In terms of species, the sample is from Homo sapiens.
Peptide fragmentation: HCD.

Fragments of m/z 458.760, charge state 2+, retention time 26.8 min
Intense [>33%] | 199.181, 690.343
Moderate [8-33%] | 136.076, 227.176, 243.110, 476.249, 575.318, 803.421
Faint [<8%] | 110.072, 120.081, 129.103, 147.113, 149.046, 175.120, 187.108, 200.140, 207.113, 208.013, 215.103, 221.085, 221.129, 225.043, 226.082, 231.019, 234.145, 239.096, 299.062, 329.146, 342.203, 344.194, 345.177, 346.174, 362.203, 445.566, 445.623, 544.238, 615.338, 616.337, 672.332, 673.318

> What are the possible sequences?
1. LIDVNQSK (99%)

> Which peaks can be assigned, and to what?
129.10 y1-H2O, 147.11 y1, 187.11 internal-DV-CO, 199.18 a2, 215.10 internal-DV, 227.18 b2, 234.15 y2, 243.11 internal-NQ, 329.15 internal-DVN, 342.20 b3, 344.19 y3-H2O, 345.18 y3-NH3, 362.20 y3, 476.25 y4, 575.32 y5, 672.33 y6-H2O, 673.32 y6-NH3, 690.34 y6, 803.42 y7

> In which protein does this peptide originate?
Protein mago nashi homolog 2 (MAGOHB, Q96A72), residues 109 to 116; it is shared, with other genes numbering 1.

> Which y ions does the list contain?
y1, y2, y3, y4, y5, y6 and y7.

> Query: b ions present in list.
b2 and b3.

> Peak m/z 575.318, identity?
The peak at m/z 575.318 belongs to y5, i.e. the last 5 residues (VNQSK), charge 1+.